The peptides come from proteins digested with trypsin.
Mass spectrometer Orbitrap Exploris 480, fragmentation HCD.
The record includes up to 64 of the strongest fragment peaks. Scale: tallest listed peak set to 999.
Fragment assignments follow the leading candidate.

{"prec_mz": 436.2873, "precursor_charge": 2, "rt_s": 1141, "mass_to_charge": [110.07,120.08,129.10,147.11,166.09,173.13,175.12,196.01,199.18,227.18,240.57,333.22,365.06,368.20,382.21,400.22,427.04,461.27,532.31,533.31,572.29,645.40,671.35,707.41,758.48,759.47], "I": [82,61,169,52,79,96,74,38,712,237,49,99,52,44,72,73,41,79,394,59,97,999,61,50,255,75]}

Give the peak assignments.
ion	m/z
y1	147.11
y3	333.22
y4	461.27
y5	532.31
y6	645.40
y7	758.48
b2	227.18
y1-H2O	129.10
a2	199.18

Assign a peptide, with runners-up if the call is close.
LLLAQSVK 99%

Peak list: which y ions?
y1, y3, y4, y5, y6 and y7.

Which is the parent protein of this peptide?
asparagine synthase (glutamine-hydrolyzing) (asnB, A0A4P6HH42, Solidesulfovibrio carbinolicus), residues 247 to 254.